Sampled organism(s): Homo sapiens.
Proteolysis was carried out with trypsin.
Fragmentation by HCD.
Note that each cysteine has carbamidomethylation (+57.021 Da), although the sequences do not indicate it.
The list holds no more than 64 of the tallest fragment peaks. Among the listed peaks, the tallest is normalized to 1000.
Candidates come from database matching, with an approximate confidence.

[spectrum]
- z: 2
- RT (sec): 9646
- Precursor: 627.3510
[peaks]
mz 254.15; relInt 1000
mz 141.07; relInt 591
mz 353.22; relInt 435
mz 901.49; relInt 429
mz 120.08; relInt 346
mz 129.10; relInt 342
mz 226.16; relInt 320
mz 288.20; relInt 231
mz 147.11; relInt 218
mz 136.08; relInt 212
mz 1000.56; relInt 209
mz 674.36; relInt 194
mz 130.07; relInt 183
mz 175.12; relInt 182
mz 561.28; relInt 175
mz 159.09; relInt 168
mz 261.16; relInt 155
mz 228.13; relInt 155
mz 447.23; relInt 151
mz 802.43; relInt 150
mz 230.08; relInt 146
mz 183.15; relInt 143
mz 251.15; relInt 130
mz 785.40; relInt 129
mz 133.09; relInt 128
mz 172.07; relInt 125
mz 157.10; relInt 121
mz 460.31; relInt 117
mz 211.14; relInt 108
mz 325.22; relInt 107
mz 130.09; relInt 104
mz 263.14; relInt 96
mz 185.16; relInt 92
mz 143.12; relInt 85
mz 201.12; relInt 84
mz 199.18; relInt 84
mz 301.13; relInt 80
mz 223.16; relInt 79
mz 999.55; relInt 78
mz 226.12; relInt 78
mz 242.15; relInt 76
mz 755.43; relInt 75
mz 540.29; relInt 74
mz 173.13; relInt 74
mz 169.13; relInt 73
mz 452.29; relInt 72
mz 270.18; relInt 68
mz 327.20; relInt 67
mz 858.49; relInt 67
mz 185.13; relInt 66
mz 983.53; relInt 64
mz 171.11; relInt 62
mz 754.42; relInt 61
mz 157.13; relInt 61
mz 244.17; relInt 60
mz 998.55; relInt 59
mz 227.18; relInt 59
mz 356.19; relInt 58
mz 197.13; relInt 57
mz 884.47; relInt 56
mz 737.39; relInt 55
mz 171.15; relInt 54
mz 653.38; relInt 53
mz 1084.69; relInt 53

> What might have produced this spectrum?
#1 [+43.0058]-PLVVQLNWNK (prob. 99%)

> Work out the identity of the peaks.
{"b2": 254.15, "b1": 141.07, "b3": 353.22, "y7": 901.49, "y1-18": 129.10, "a2": 226.16, "y1": 147.11, "y8": 1000.56, "y5": 674.36, "y4": 561.28, "immonium W": 159.09, "y2": 261.16, "int VQ": 228.13, "y3": 447.23, "y6": 802.43, "y6-17": 785.40, "a3": 325.22, "y1-17": 130.09, "int QL": 242.15, "b4": 452.29, "int VVQ": 327.20, "y8-17": 983.53, "int QLN": 356.19, "y7-17": 884.47}

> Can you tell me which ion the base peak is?
m/z: 254.15 | Ion: b2 | Description: the first 2 residues (PL), charge 1+

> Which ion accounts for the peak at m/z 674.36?
The peak at m/z 674.36 belongs to y5, i.e. the last 5 residues (LNWNK), charge 1+.

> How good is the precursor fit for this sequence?
From the calculated m/z, 627.3537, an error of -4.3 ppm follows.